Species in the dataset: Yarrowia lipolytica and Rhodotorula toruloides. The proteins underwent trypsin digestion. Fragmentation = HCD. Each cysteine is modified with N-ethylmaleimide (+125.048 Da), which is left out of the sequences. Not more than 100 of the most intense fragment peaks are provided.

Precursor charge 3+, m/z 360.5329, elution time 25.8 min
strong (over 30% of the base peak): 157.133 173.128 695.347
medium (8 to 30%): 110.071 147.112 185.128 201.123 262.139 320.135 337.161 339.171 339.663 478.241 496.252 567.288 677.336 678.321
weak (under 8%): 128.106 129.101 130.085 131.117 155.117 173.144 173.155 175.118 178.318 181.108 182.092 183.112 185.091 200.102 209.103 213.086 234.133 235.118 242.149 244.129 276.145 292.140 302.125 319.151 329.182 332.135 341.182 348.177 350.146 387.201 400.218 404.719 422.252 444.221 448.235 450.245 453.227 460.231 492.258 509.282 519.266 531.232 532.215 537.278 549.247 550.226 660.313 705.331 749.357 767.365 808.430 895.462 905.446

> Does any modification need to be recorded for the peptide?
No modifications to list.

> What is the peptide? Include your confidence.
  ALSIQAHPDK, 99%

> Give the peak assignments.
173.128 is internal LS-CO, 157.133 is a2, 695.347 is y6, 678.321 is y6-NH3, 567.288 is y5, 337.161 is internal QAH, 110.071 is imm(H), 677.336 is y6-H2O, 201.123 is internal LS, 185.128 is b2, 478.241 is y4-H2O, 496.252 is y4, 147.112 is y1, 339.171 is y6-H2O 2+, 262.139 is y2, 339.663 is y6-NH3 2+, 448.235 is y8 2+, 341.182 is y3-H2O, 404.719 is y7 2+, 235.118 is internal HP, 895.462 is y8, 213.086 is internal PD, 130.085 is y1-NH3, 329.182 is internal SIQ, 129.101 is y1-H2O, 209.103 is internal AH, 808.430 is y7, 348.177 is y6 2+, 400.218 is internal SIQA, 242.149 is internal IQ, 183.112 is internal LS-H2O, 350.146 is internal HPD, 450.245 is internal IQAH, 185.091 is internal PD-CO, 181.108 is internal AH-CO, 200.102 is internal QA, 244.129 is y2-H2O